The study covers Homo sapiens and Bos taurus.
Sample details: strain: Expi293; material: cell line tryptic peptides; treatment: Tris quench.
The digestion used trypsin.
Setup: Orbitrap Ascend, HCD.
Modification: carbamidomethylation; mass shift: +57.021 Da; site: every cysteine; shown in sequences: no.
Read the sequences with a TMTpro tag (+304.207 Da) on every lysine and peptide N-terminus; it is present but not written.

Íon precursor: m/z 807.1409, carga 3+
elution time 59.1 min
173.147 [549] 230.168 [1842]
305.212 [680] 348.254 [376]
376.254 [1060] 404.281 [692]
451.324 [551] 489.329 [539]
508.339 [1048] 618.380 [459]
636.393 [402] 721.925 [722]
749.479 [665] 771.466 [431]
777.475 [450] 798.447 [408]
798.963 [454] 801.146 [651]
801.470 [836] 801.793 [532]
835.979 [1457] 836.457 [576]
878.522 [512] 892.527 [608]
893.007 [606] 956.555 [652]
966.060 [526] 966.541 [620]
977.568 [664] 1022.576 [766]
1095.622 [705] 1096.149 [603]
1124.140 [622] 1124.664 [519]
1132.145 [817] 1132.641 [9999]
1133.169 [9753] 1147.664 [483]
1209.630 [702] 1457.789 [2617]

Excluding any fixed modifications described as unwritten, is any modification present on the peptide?
No, none.

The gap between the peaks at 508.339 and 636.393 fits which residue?
Gap of 128.054 observed, consistent with residue mass 128.059 for glutamine (Q).

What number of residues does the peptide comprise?
It contains 14 residues.

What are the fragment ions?
451.324 -> y1, 508.339 -> y2, 636.393 -> y3, 749.479 -> y4, 878.522 -> y5, 777.475 -> y9(2+), 966.060 -> y12(2+), 376.254 -> b1, 489.329 -> b2, 618.380 -> b3, 721.925 -> b8(2+), 771.466 -> b9(2+), 835.979 -> b10(2+), 892.527 -> b11(2+), 956.555 -> b12(2+), 893.007 -> y11-NH3(2+), 348.254 -> a1, 801.146 -> parent-H2O(3+), 801.470 -> parent-NH3(3+), 305.212 -> whole tag

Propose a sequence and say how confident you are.
AIETFSGKVELQGK, probability 99%

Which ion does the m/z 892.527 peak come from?
That's b11(2+) at m/z 892.527, in other words the first 11 residues (AIETFSGKVEL), charge 2+.

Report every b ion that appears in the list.
b1, b2, b3, b8, b9, b10, b11 and b12.

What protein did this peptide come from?
Insulin-like growth factor 2 mRNA-binding protein 1 (IGF2BP1, Q9NZI8, Homo sapiens), residues 53 to 66; number of other genes with the same peptide: 1.